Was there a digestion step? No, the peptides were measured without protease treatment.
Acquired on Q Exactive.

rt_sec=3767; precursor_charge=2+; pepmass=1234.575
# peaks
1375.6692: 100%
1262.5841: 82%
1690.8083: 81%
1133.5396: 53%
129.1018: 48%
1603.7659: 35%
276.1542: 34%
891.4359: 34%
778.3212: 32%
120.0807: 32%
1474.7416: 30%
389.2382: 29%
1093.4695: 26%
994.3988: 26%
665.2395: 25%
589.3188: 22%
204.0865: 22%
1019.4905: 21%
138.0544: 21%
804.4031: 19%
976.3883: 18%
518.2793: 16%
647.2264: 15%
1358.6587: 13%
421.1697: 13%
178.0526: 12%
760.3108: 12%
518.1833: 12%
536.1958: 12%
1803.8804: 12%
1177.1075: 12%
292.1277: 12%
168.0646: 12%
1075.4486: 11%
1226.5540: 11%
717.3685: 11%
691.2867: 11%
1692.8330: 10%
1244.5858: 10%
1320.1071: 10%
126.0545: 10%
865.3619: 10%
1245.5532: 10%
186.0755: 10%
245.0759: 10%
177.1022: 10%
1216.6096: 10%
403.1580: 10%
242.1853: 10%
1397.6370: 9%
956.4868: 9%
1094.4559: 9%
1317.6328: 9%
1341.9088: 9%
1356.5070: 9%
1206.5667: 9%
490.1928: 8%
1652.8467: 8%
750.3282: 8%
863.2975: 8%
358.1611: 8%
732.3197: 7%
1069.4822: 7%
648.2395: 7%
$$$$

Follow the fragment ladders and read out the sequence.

A precursor at m/z 1234.575 with charge 2+ means a neutral mass of 2467.135 Da.

y series, read from the C-terminus, starting from water plus a proton (19.018):
y2 276.1542: +257.1364 = a mass that would fit A + W, or E + K, or R + T
y3 389.2382: +113.0840 = L/I
y4 518.2793: +129.0411 = E
y5 589.3188: +71.0395 = A
y6 717.3685: +128.0497 = Q
y7 804.4031: +87.0346 = S
y8 891.4359: +87.0328 = S
y9 1019.4905: +128.0546 = Q
y10 1133.5396: +114.0491 = N
y11 1262.5841: +129.0445 = E
y12 1375.6692: +113.0851 = L/I
y13 1474.7416: +99.0724 = V
y14 1603.7659: +129.0243 = E
y15 1690.8083: +87.0424 = S
y16 1803.8804: +113.0721 = L/I
Subtract the last y ion from the whole peptide (MH+): 664.26 = residues not identified by this step

Here is the b series, read from the N-terminus and starting from a proton (1.007):
b 292.1277: +291.1204 = a mass that would fit Q + Y
b 421.1697: +129.0420 = E
b 536.1958: +115.0261 = D
b 665.2395: +129.0437 = E
b 778.3212: +113.0817 = L/I
b 865.3619: +87.0407 = S
b 994.3988: +129.0369 = E
b 1093.4695: +99.0707 = V
b 1206.5667: +113.0972 = L/I

These steps get as far as [291.1204 Da]EDELSEVLENQSSQAEL[257.1364 Da], leaving the gaps open. L = Leu or Ile.

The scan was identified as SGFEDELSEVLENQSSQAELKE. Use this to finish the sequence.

The gap of 291.1204 is SGF, calculated 291.122.
The gap of 257.1364 is KE, calculated 257.138.
Whole peptide: calculated 2467.124 Da, measured 2467.135.

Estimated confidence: 99%
Marked peaks:
- imm. F, 120.0807
- internal LK, 242.1853
- internal ED, 245.0759
- y2, 276.1542
- b3, 292.1277
- internal DEL, 358.1611
- y3, 389.2382
- b4-H2O, 403.1580
- b4, 421.1697
- b5-H2O, 518.1833
- y4, 518.2793
- b5, 536.1958
- y5, 589.3188
- b6-H2O, 647.2264
- b6, 665.2395
- y6, 717.3685
- a7, 750.3282
- b7-H2O, 760.3108
- b7, 778.3212
- y7, 804.4031
- b8, 865.3619
- y8, 891.4359
- b9-H2O, 976.3883
- b9, 994.3988
- y9, 1019.4905
- b10-H2O, 1075.4486
- b10, 1093.4695
- y10, 1133.5396
- b11, 1206.5667
- y11-H2O, 1244.5858
- y11-NH3, 1245.5532
- y11, 1262.5841
- y12-NH3, 1358.6587
- y12, 1375.6692
- y13, 1474.7416
- y14, 1603.7659
- y15, 1690.8083
- y16, 1803.8804